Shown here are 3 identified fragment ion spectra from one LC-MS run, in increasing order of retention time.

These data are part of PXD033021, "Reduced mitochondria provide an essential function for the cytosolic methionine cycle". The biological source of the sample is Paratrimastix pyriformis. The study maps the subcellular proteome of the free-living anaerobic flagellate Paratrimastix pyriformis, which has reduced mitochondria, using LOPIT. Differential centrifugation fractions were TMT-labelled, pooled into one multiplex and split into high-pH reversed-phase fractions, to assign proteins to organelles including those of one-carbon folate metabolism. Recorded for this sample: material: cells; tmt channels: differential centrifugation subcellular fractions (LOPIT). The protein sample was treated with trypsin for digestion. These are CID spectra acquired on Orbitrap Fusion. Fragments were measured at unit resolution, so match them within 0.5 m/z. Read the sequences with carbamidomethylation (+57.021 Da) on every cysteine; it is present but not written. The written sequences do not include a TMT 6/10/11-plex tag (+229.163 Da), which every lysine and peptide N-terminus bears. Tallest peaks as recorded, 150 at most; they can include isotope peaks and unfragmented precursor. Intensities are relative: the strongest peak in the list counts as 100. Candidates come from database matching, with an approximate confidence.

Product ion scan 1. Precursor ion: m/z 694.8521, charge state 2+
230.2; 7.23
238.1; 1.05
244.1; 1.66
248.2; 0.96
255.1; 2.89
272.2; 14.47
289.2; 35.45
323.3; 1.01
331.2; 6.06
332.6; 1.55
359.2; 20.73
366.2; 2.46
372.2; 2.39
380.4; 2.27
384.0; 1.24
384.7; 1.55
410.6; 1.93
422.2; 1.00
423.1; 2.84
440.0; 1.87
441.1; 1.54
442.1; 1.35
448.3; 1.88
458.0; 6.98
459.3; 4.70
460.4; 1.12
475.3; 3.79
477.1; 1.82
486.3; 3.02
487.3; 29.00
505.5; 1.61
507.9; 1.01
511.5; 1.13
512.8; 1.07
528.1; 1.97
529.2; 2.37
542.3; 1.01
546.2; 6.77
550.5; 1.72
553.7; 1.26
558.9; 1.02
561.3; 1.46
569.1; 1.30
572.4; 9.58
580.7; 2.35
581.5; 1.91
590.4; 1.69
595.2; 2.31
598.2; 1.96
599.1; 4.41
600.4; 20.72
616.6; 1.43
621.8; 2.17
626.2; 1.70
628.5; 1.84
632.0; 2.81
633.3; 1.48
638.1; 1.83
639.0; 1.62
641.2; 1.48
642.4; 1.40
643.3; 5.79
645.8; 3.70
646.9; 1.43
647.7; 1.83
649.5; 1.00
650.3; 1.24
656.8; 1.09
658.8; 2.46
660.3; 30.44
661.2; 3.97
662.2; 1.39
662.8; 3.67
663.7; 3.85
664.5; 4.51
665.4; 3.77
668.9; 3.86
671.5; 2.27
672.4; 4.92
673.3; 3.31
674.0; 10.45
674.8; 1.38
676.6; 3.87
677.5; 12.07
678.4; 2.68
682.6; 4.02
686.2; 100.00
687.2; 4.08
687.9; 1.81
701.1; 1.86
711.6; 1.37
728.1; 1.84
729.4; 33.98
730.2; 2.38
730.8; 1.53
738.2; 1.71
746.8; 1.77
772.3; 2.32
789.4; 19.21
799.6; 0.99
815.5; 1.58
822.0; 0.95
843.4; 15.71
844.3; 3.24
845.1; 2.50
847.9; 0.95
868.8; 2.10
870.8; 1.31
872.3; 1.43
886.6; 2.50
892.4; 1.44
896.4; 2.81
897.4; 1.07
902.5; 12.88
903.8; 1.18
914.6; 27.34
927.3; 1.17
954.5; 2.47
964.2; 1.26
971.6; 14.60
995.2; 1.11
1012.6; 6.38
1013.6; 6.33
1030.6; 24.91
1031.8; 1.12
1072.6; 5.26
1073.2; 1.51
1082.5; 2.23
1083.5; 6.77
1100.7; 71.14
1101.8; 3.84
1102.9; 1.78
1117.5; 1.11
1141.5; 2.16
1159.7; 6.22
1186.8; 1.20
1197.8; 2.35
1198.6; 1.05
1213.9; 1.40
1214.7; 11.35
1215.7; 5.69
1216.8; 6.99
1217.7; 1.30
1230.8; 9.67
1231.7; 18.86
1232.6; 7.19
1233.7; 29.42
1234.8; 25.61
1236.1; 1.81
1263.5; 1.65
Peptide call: EQIENAGENR
Confidence: 99%
Fragment ions:
* 289.2 = y2 +NR
* 475.3 = y4 +GE
* 546.2 = y5 +A
* 660.3 = y6 +N
* 789.4 = y7 +E
* 902.5 = y8 +I
* 1030.6 = y9 +Q
* 359.2 = b1 +E
* 487.3 = b2 +Q
* 600.4 = b3 +I
* 729.4 = b4 +E
* 843.4 = b5 +N
* 914.6 = b6 +A
* 971.6 = b7 +G
* 1100.7 = b8 +E
* 1214.7 = b9 +N
* 272.2 = y2-NH3
* 529.2 = y5-NH3
* 643.3 = y6-NH3
* 1012.6 = y9-H2O
* 896.4 = b6-H2O
* 954.5 = b7-NH3
* 1082.5 = b8-H2O
* 1083.5 = b8-NH3
* 572.4 = a3
* 886.6 = a6
* 1072.6 = a8
* 686.2 = precursor-H2O²⁺
* 661.2 = y6 isotope
* 730.2 = b4 isotope
* 844.3 = b5 isotope
* 897.4 = b6-H2O isotope
* 1101.8 = b8 isotope
* 1215.7 = b9 isotope

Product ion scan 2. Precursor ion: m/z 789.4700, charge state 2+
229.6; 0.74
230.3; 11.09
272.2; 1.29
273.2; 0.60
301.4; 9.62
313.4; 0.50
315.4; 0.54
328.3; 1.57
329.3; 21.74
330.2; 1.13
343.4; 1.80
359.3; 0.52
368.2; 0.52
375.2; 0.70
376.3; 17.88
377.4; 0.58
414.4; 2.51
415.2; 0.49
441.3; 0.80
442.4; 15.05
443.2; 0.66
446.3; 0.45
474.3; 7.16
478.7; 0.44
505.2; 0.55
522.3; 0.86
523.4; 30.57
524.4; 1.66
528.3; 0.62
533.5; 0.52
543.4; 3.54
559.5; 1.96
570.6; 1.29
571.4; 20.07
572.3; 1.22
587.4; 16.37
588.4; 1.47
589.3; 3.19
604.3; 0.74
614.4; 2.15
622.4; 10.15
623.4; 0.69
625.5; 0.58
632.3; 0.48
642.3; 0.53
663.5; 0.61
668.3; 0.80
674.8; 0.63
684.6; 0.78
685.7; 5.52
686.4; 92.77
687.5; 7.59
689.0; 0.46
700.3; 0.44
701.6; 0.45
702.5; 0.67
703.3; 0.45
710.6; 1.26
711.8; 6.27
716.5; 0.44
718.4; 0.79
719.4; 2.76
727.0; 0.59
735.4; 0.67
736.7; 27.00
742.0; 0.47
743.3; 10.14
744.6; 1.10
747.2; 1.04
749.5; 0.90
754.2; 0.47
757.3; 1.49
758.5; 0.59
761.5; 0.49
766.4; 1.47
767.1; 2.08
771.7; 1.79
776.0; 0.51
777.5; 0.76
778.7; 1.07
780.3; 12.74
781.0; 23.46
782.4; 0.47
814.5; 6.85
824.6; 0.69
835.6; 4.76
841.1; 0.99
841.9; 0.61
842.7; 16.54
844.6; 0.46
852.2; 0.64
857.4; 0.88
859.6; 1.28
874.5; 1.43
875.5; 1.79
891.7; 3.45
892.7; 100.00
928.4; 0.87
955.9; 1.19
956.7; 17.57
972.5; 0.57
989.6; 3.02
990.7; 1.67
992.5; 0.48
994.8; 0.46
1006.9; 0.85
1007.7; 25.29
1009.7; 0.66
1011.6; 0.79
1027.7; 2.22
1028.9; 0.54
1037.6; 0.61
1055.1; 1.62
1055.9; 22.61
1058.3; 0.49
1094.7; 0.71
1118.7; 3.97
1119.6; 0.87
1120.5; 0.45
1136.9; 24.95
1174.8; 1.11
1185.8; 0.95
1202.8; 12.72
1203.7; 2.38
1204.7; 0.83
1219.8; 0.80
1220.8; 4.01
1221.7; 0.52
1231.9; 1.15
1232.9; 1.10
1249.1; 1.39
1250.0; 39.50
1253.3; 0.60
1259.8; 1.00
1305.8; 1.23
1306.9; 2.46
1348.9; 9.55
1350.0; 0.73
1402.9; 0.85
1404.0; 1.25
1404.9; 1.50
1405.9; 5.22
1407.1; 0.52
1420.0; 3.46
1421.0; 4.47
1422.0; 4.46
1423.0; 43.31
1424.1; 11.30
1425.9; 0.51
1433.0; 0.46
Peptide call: VIEDGVNVFK
Confidence: 99%
Fragment ions:
* 376.3 = y1 +K
* 523.4 = y2 +F
* 622.4 = y3 +V
* 736.7 = y4 +N
* 835.6 = y5 +V
* 892.7 = y6 +G
* 1007.7 = y7 +D
* 1136.9 = y8 +E
* 1250.0 = y9 +I
* 329.3 = b1 +V
* 442.4 = b2 +I
* 571.4 = b3 +E
* 686.4 = b4 +D
* 743.3 = b5 +G
* 842.7 = b6 +V
* 956.7 = b7 +N
* 1055.9 = b8 +V
* 1202.8 = b9 +F
* 989.6 = y7-H2O
* 1118.7 = y8-H2O
* 301.4 = a1
* 414.4 = a2
* 543.4 = a3
* 814.5 = a6
* 1027.7 = a8
* 780.3 = precursor-H2O²⁺
* 377.4 = y1 isotope
* 443.2 = b2 isotope
* 524.4 = y2 isotope
* 572.3 = b3 isotope
* 623.4 = y3 isotope
* 687.5 = b4 isotope
* 990.7 = y7-H2O isotope
* 1119.6 = y8-H2O isotope
* 1203.7 = b9 isotope

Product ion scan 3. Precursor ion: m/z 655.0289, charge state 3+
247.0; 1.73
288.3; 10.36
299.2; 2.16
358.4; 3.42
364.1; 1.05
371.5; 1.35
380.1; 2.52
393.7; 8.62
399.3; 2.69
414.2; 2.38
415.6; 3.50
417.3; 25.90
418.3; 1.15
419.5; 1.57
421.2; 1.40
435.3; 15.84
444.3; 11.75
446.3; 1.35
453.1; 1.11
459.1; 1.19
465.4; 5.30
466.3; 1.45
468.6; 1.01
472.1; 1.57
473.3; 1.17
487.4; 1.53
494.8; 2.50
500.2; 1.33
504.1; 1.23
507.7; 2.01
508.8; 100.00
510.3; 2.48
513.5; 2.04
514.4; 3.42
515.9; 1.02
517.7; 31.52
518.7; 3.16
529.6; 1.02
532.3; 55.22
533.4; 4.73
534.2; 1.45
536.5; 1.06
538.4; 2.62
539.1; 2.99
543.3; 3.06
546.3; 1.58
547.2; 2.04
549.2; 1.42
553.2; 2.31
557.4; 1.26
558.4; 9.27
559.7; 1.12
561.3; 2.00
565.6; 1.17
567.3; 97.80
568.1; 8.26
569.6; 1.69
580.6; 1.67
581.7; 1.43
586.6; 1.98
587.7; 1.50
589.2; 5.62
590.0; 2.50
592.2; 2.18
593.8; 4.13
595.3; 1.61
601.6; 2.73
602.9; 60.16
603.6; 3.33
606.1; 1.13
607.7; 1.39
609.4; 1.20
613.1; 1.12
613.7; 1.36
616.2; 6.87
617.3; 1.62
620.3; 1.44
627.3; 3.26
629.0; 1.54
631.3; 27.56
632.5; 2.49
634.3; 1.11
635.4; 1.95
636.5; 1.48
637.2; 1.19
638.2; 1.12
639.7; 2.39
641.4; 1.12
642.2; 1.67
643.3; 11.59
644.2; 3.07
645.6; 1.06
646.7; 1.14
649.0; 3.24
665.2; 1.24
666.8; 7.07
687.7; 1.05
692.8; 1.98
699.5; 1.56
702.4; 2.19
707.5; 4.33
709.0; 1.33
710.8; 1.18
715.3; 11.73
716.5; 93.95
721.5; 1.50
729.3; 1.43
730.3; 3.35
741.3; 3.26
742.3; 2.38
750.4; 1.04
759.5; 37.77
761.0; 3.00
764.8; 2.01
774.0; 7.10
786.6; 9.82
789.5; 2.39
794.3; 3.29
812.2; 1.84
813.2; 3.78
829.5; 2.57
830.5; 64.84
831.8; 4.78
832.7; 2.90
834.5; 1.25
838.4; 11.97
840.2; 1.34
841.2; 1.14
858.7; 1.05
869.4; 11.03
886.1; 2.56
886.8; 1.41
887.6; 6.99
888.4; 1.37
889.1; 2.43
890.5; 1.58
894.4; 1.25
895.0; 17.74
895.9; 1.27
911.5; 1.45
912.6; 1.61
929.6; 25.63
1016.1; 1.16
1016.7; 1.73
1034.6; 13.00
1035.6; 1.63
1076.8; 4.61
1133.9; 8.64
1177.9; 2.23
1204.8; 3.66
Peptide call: SVAEVATFVAQVDELR
Confidence: 99%
Fragment ions:
* 288.3 = y2 +LR
* 417.3 = y3 +E
* 532.3 = y4 +D
* 631.3 = y5 +V
* 759.5 = y6 +Q
* 830.5 = y7 +A
* 929.6 = y8 +V
* 465.4 = y8²⁺
* 1076.8 = y9 +F
* 715.3 = b5
* 786.6 = b6 +A
* 887.6 = b7 +T
* 444.3 = b7²⁺
* 1034.6 = b8 +F
* 517.7 = b8²⁺
* 567.3 = b9²⁺ +V
* 1204.8 = b10 +A
* 602.9 = b10²⁺
* 716.5 = b12²⁺ +QV
* 838.4 = b14²⁺ +DE
* 895.0 = b15²⁺ +L
* 514.4 = y4-H2O
* 508.8 = b8-H2O²⁺
* 558.4 = b9-H2O²⁺
* 418.3 = y3 isotope
* 533.4 = y4 isotope
* 888.4 = b7 isotope
* 1035.6 = b8 isotope